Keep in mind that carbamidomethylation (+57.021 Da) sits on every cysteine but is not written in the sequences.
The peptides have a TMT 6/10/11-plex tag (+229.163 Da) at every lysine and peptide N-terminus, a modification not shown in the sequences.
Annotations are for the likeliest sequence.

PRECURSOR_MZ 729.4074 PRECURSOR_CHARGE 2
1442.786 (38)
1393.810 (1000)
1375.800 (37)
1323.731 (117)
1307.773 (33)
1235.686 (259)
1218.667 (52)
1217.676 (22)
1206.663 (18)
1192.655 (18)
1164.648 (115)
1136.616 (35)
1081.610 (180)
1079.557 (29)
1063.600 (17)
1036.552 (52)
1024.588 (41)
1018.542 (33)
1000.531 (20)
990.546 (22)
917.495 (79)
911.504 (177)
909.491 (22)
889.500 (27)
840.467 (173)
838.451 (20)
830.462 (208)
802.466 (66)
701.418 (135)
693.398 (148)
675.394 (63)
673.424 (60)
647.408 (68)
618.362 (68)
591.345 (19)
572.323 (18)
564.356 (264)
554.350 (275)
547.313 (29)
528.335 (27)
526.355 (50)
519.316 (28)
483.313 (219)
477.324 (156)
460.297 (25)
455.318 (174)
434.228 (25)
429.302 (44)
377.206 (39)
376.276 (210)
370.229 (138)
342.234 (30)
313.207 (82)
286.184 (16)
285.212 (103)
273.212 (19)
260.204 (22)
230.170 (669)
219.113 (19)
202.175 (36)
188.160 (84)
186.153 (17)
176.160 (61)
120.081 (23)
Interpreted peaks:
mz,ion
376.276,y1
477.324,y2
564.356,y3
693.398,y4
840.467,y5
911.504,y6
1024.588,y7
1081.610,y8
377.206,b1
434.228,b2
547.313,b3
460.297,y2-NH3
675.394,y4-H2O
1063.600,y8-H2O
370.229,b2-CH4SO
483.313,b3-CH4SO
554.350,b4-CH4SO
701.418,b5-CH4SO
830.462,b6-CH4SO
917.495,b7-CH4SO
1018.542,b8-CH4SO
519.316,a3
120.081,immonium F
230.170,tag ion
Suggested sequence: M(ox)GLAFESTK (confidence 99%)
Theoretical neutral mass: 1456.8001 Da; Bond coverage: 8 of 8; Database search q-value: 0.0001; Protein match: Apolipoprotein B-100 (APOB, P04114); Precursor neutral mass: 1456.800 Da

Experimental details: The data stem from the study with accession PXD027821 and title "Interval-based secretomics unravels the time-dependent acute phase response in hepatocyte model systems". Sample: Homo sapiens. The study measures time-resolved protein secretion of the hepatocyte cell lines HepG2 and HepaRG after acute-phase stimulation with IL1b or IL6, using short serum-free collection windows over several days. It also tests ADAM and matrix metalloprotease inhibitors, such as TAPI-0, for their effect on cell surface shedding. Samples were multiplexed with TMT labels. Sample details: material: secretome (cell culture supernatant). Proteins were subjected to digestion with trypsin. Note that the instrument was Q Exactive.